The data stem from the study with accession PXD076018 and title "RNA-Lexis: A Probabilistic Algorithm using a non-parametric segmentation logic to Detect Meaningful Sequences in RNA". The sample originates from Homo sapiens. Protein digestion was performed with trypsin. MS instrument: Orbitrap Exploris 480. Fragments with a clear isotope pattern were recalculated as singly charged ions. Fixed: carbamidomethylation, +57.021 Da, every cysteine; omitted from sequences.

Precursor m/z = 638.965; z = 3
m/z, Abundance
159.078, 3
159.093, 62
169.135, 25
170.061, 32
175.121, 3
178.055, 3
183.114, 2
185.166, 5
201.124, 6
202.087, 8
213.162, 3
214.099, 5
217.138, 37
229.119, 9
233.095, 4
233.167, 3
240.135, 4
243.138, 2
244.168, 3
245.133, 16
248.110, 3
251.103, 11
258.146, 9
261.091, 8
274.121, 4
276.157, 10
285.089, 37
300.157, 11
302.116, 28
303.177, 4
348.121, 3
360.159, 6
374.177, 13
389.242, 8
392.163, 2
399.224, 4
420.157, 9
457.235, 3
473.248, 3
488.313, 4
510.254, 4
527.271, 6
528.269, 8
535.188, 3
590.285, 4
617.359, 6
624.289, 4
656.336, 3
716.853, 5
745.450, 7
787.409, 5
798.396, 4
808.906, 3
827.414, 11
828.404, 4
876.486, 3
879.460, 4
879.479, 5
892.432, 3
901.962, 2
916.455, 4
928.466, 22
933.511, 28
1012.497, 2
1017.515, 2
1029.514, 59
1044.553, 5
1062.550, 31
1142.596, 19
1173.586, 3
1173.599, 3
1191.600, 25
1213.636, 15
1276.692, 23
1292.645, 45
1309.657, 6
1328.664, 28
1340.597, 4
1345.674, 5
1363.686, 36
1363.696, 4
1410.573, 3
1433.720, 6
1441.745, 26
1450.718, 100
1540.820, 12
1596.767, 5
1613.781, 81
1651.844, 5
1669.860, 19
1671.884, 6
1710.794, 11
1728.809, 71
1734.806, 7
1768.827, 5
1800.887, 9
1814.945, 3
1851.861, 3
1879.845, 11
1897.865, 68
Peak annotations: 276.16 y2 | 389.24 y3 | 488.31 y4 | 617.36 y5 | 745.45 y6 | 876.49 y7 | 933.51 y8 | 1062.55 y9 | 1191.60 y10 | 1292.65 y11 | 1363.69 y12 | 1450.72 y13 | 1613.78 y14 | 1728.81 y15 | 302.12 b2 | 258.15 y2-H2O | 1044.55 y9-H2O | 1173.59 y10-H2O | 1345.67 y12-H2O | 716.85 y13-H2O^2 | 1596.77 y14-NH3 | 798.40 y14-H2O^2 | 1710.79 y15-H2O | 1410.57 b12-NH3 | 274.12 a2 | 159.08 int(SA) | 185.17 int(VL-CO) | 201.12 int(EV-CO) | 213.16 int(VL) | 229.12 int(EV) | 233.10 int(YS-H2O) | 243.14 int(LE) | 251.10 int(YS) | 159.09 imm W
Candidate: WDYSATEEGMKEVLEK (almost certain)
Calculated monoisotopic mass: 1913.8717 Da
Explained intensity: 48%
Bond coverage: 14 of 15
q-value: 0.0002
Species: Homo sapiens
Neutral mass: 1913.873 Da
Order taken from the database: E15-K16